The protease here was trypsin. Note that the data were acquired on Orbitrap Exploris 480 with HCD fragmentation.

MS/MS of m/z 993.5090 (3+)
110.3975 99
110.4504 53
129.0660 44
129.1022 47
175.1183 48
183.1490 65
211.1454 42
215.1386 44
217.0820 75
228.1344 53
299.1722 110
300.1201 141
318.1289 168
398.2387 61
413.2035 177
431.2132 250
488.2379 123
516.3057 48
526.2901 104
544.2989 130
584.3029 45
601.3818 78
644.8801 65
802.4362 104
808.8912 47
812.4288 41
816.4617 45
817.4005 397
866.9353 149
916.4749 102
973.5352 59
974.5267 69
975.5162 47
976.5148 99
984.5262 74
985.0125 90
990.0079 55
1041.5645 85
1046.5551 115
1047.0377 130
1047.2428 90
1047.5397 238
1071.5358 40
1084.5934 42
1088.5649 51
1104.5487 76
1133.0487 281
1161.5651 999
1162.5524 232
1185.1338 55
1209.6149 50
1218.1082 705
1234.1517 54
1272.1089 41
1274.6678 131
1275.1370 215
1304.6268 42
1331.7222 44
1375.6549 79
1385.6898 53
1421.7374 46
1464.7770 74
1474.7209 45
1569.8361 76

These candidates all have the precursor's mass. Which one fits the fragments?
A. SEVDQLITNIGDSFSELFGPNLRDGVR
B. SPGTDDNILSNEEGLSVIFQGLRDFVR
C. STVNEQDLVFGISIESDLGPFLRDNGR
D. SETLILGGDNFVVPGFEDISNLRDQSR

Choice D, SETLILGGDNFVVPGFEDISNLRDQSR.

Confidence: probable, 90%
Labelled peaks:
175.1183	y1+
215.1386	internal TL
217.0820	b2+
228.1344	internal NL
300.1201	b3-H2O+
318.1289	b3+
413.2035	b4-H2O+
431.2132	b4+
516.3057	a5+
526.2901	b5-H2O+
544.2989	b5+
808.8912	y14-NH3++
817.4005	y14++
866.9353	y15++
916.4749	y16++
990.0079	y17++
1047.0377	y18++
1047.5397	y18++ isotope
1071.5358	y9-NH3+
1088.5649	y9+
1104.5487	y19++
1133.0487	y20++
1161.5651	y21++
1218.1082	y22++
1274.6678	y23++